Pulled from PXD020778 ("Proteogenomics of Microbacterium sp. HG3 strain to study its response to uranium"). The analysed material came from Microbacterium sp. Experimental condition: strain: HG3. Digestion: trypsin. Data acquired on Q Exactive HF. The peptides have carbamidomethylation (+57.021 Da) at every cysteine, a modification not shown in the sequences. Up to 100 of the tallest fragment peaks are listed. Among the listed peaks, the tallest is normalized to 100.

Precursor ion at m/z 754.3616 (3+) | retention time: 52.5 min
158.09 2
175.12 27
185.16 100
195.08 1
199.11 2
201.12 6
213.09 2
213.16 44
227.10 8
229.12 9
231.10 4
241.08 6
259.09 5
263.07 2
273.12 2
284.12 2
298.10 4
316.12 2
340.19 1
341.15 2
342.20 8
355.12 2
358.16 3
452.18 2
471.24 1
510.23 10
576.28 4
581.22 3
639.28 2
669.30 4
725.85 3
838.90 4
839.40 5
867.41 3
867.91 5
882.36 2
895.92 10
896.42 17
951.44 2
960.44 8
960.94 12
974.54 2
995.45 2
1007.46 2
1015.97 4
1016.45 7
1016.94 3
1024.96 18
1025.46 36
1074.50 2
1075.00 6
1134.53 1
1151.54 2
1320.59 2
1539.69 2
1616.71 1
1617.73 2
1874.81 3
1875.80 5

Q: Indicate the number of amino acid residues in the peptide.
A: Number of residues: 20.

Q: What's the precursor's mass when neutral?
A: Using (m/z − 1.00728) × 3, the mass is 2260.063 Da.

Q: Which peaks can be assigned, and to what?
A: 158.09: y1-NH3+, 175.12: y1+, 185.16: a2+, 199.11: PE-CO internal, 201.12: VE-CO internal, 213.16: b2+, 227.10: PE internal, 229.12: VE internal, 231.10: EE-CO internal, 241.08: EE-H2O internal, 259.09: EE internal, 273.12: y2-NH3+, 284.12: GPE internal, 298.10: EEG-H2O internal, 316.12: EEG internal, 340.19: PEL internal, 341.15: EGGP internal, 342.20: b3+, 358.16: VEE internal, 471.24: b4+, 510.23: y4+, 576.28: y9++, 639.28: y5+, 669.30: y11++, 725.85: y12++, 838.90: y14++, 839.40: y14++ M+1, 867.41: y15++, 867.91: b16-NH3++, 882.36: y7+, 895.92: y16++, 896.42: b17-NH3++, 951.44: y17-H2O++, 960.44: y17++, 960.94: y17++ M+1, 995.45: y8+, 1015.97: y18-H2O++, 1016.45: y18-NH3++, 1024.96: y18++, 1025.46: y18++ M+1, 1074.50: y19++, 1134.53: y9-NH3+, 1151.54: y9+, 1320.59: y11-NH3+

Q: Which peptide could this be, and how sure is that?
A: IVEEGGPELADRLENEGYDR [99%]